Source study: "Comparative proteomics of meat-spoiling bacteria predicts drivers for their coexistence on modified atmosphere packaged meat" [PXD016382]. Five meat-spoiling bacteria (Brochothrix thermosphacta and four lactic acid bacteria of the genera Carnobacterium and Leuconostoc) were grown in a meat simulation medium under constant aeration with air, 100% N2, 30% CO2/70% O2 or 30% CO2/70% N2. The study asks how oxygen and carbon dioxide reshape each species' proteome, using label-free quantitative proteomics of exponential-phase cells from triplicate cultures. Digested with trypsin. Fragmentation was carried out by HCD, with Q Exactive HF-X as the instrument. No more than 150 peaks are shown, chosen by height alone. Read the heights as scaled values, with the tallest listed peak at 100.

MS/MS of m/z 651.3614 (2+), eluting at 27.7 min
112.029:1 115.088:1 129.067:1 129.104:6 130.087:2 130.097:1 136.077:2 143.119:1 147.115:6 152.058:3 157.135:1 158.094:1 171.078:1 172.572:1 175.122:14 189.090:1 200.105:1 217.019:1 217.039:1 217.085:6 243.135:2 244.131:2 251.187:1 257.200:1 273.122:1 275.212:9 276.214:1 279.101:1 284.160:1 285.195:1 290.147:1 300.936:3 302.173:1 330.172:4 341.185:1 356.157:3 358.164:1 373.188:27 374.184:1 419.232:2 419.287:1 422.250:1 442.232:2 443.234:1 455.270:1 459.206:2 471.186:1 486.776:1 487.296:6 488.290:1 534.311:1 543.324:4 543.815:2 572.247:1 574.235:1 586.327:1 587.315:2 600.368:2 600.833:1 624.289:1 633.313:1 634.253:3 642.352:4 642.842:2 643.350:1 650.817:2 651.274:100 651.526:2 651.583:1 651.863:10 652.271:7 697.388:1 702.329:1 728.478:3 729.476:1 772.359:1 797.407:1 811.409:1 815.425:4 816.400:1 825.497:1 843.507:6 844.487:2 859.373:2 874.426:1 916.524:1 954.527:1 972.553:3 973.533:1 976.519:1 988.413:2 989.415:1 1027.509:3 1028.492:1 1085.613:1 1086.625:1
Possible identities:
1. TDLEN[Deamidated]KLPDKK: 0.99
Modifications: deamidation on N5 | Error: +16.0 ppm | Matched intensity: 29% | Bonds covered: 9 of 10 | Measured neutral mass: 1300.708 Da
Fragment assignments:
129.104,y1-H2O
130.087,y1-NH3
147.115,y1
189.090,a2
217.085,b2
244.131,internal N[Deamidated]K
257.200,y2-H2O
275.212,y2
276.214,y2 isotope
302.173,a3
330.172,b3
341.185,internal PDK
358.164,internal DLE
422.250,y7++
459.206,b4
486.776,y8++
487.296,y4
534.311,y9-H2O++
543.324,y9++
574.235,b5
600.368,y5
600.833,y10++
642.352,parent-H2O++
642.842,parent-NH3++
702.329,b6
728.478,y6
729.476,y6 isotope
797.407,b7-H2O
815.425,b7
825.497,y7-H2O
843.507,y7
954.527,y8-H2O
972.553,y8
1027.509,b9
1085.613,y9
1086.625,y9 isotope